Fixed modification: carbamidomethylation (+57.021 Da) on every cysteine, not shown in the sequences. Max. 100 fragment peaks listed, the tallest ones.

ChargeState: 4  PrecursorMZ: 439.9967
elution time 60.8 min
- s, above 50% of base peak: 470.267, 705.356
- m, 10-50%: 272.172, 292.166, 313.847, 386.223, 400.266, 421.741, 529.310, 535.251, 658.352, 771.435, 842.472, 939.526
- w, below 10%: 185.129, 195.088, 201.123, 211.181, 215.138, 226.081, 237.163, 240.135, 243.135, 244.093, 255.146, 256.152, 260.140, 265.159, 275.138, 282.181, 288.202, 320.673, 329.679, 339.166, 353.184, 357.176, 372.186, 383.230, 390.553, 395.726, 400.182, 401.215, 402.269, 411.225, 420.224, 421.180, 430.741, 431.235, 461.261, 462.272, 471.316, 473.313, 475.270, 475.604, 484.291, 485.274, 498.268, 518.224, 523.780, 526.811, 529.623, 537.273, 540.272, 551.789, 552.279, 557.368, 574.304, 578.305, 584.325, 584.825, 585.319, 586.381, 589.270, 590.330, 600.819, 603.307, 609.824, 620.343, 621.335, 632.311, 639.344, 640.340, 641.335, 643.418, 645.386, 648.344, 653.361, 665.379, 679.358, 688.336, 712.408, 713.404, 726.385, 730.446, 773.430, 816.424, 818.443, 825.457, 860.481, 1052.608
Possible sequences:
1) GIYKQDLPALEEKPR (confidence 0.99)
Modified residues: none; Bonds covered: 12 of 14; From protein: Heat shock 70 kDa protein 4 (HSPA4, P34932); Location: 182-196; Measured neutral mass: 1755.958 Da; Order not fixed by the main ion series: G1-I2, P14-R15
Assigned peaks: 185.129 [int. AL]; 215.138 [int. LE-CO]; 243.135 [int. LE]; 244.093 [int. QD]; 255.146 [y2-NH3]; 256.152 [y4-H2O++]; 265.159 [y4++]; 272.172 [y2]; 282.181 [int. LPA]; 292.166 [int. YK]; 313.847 [y8+++]; 320.673 [y5-H2O++]; 329.679 [y5++]; 353.184 [b6++]; 357.176 [int. QDL]; 372.186 [int. KQD]; 386.223 [y6++]; 400.266 [y3]; 401.215 [b7-NH3++]; 411.225 [int. PALE]; 420.224 [int. YKQ]; 421.741 [y7++]; 461.261 [y8-H2O++]; 462.272 [b4]; 470.267 [y8++]; 475.270 [y12+++]; 475.604 [y12+++ isotope]; 485.274 [int. KQDL]; 526.811 [y9++]; 529.310 [y4]; 529.623 [y13+++]; 535.251 [int. YKQD]; 584.325 [y10++]; 590.330 [b5]; 639.344 [y11-H2O++]; 640.340 [y5-H2O]; 648.344 [y11++]; 658.352 [y5]; 679.358 [b12++]; 688.336 [b6-NH3]; 705.356 [b6]; 771.435 [y6]; 818.443 [b7]; 842.472 [y7]; 939.526 [y8]; 1052.608 [y9]

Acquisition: The specimen is from Homo sapiens. Sample conditions: run type: fraction series; material: cell lysate tryptic digest; method: 2D SCX-RP UHPLC-MS/MS, long gradients; fraction: SCX 100 mM salt step. How were the ions fragmented? By HCD.